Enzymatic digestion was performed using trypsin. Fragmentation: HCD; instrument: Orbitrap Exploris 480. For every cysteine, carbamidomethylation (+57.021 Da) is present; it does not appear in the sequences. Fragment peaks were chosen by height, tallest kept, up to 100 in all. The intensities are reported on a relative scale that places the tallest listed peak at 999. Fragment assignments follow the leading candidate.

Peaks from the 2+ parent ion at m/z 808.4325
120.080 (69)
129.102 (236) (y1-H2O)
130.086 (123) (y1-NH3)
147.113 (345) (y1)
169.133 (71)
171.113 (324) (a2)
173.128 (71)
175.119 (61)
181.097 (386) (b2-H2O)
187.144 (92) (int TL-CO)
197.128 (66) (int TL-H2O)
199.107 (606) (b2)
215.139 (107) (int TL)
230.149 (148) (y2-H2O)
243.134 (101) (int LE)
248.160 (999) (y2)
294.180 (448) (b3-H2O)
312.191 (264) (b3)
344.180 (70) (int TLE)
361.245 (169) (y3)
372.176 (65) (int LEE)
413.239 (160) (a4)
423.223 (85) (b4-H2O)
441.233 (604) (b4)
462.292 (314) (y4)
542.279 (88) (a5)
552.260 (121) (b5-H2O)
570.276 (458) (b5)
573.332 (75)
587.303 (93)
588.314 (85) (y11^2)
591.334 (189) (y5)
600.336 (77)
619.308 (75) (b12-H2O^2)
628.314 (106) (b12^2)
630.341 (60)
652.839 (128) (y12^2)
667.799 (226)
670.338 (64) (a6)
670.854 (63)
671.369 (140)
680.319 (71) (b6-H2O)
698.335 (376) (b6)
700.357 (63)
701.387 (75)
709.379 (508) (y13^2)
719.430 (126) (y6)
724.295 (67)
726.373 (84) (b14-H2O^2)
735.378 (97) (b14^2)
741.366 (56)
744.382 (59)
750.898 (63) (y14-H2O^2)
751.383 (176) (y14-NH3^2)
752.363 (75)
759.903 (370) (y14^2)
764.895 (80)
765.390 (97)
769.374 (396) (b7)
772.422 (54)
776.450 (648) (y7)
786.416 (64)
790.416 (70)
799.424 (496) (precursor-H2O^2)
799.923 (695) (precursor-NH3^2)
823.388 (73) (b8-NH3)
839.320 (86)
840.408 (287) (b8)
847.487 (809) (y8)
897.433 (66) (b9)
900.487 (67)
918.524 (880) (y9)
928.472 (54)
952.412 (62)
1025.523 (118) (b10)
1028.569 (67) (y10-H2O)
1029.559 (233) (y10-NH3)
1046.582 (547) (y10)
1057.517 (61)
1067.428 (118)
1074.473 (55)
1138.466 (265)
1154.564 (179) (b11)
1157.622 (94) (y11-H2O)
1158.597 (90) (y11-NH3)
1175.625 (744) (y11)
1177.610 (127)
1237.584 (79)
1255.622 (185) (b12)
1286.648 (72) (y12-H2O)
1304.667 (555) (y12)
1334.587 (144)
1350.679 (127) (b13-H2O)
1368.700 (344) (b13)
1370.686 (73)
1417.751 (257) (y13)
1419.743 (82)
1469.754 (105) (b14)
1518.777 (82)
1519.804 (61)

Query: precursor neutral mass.
Evaluating 2 × (m/z − 1.00728) gives 1614.850 Da.

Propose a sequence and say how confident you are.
{"PTLEEQAAGKETITK": "99%"}

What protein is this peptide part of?
Solute-binding component of ABC transporter (RL3350, Q1MDZ0, Rhizobium johnstonii), residues 342 to 356 (not unique: other genes encoding it, 7).